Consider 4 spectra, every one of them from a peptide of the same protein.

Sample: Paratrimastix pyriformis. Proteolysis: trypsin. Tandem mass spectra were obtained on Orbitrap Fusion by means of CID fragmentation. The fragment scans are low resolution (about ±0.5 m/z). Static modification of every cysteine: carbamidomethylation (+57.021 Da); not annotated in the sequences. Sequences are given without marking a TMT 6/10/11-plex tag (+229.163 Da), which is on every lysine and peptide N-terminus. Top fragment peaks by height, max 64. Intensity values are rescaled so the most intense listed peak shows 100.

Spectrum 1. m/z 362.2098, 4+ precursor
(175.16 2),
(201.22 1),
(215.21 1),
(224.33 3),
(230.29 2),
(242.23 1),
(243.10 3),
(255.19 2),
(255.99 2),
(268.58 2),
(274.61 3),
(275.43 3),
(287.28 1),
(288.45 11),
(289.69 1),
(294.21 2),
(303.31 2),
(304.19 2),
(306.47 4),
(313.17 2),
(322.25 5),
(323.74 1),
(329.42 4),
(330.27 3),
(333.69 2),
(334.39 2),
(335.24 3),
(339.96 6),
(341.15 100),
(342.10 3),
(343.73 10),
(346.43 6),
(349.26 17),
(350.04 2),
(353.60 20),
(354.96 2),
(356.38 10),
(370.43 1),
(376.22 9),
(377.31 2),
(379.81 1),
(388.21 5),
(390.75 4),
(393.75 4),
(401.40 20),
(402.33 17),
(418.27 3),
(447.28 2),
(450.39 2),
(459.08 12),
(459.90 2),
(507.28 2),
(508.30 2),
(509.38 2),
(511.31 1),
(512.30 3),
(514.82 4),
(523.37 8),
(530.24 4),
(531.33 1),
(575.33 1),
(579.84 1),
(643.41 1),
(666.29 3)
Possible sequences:
- GNQHHLELIR (prob. 99%)
Matched peaks:
401.40,y3 or b2
349.26,b7 3+ or y8 3+
459.08,b6 2+
288.45,y2
523.37,y8 2+ or b7 2+
175.16,y1

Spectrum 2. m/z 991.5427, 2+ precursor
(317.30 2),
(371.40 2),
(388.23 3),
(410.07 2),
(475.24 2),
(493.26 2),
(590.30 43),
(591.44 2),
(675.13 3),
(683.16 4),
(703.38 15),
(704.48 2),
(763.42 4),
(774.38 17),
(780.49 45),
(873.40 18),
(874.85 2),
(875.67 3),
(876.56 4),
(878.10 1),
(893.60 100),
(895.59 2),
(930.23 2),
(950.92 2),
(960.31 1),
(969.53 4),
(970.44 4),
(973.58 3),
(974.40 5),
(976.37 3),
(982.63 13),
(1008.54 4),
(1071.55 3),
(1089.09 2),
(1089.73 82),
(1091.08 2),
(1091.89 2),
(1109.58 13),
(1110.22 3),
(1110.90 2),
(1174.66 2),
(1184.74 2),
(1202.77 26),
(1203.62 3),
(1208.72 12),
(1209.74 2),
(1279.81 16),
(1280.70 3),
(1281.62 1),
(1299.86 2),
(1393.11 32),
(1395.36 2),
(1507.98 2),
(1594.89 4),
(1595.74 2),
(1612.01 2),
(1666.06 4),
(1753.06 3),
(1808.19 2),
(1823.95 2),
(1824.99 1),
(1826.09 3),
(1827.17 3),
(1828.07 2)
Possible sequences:
- SASDIAVTDLPPTNPVR (prob. 99%)
Matched peaks:
893.60,y8
1089.73,b9
780.49,y7
590.30,b4
1393.11,y13
1202.77,b10
873.40,b7
774.38,b6
1279.81,y12
703.38,b5
982.63,precursor-H2O 2+
1109.58,y10
1208.72,y11
974.40,b8
1008.54,y9
1666.06,y16
763.42,y7-NH3
876.56,y8-NH3
1071.55,b9-H2O
1203.62,b10 13C
1280.70,y12 13C
388.23,b2
875.67,y8-H2O
1507.98,y14
704.48,b5 13C
475.24,b3
317.30,b1
1808.19,b16
591.44,b4 13C
1184.74,b10-H2O
1209.74,y11 13C

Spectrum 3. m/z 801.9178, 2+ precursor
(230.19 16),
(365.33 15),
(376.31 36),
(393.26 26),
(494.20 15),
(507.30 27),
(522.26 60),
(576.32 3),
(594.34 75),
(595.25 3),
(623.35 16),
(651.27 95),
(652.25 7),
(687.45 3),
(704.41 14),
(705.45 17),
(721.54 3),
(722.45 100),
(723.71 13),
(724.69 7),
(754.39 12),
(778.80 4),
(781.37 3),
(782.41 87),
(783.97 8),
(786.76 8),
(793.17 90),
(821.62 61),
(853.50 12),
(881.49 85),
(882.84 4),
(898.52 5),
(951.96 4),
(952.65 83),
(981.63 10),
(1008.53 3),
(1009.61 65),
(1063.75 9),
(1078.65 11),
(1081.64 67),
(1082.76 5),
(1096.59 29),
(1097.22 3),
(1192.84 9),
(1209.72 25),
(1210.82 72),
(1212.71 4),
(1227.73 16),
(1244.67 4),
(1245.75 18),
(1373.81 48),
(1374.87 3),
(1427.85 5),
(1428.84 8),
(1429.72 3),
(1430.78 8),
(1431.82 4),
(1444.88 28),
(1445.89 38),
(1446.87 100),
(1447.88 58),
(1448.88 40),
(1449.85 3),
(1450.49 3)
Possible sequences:
- YEEMVQSMK (prob. 99%)
Matched peaks:
722.45,y4
651.27,b3
793.17,precursor-H2O 2+
782.41,b4
881.49,b5
952.65,y6
594.34,y3
1210.82,y8
1081.64,y7
1009.61,b6
821.62,y5
522.26,b2
376.31,y1
1096.59,b7
507.30,y2
393.26,b1
1209.72,b8-H2O
705.45,y4-NH3
623.35,a3
1227.73,b8
494.20,a2
365.33,a1
704.41,y4-H2O
754.39,a4
853.50,a5
1078.65,b7-H2O
981.63,a6
652.25,b3 13C
1082.76,y7 13C
576.32,y3-H2O
595.25,y3 13C

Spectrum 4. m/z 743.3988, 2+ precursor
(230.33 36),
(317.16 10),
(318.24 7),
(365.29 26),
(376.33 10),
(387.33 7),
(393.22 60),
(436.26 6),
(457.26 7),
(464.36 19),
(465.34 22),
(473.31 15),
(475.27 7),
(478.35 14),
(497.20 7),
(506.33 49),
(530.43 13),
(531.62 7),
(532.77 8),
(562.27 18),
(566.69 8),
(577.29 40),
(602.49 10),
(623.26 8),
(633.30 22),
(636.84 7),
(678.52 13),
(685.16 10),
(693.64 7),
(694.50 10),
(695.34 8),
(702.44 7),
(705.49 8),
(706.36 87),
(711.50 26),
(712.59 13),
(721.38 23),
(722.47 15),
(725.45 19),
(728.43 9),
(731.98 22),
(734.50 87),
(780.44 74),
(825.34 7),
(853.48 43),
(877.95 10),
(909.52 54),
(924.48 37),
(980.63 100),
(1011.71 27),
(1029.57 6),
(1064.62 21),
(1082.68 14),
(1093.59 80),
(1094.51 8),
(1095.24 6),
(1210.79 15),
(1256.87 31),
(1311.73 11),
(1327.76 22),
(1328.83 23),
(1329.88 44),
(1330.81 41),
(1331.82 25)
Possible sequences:
- YLAEFASAQTR (prob. 99%)
Matched peaks:
980.63,y9
734.50,precursor-H2O 2+
706.36,b4
1093.59,y10
780.44,y7
393.22,b1
909.52,y8
506.33,b2
853.48,b5
577.29,b3
924.48,b6
365.29,a1
633.30,y6
1064.62,b8-H2O
562.27,y5
1210.79,b9
1082.68,b8
478.35,a2
1311.73,b10
317.16,y6 2+
1094.51,y10 13C
475.27,y4
387.33,y3-NH3
457.26,y4-H2O

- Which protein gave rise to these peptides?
  14-3-3 protein epsilon (PAPYR_2795, A0ABQ8UP39).

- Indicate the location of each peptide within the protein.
  YEEMVQSMK (22-30), GNQHHLELIR (76-85), YLAEFASAQTR (133-143), SASDIAVTDLPPTNPVR (156-172).

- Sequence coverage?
  Coverage by residue: 47 of 266 (18%).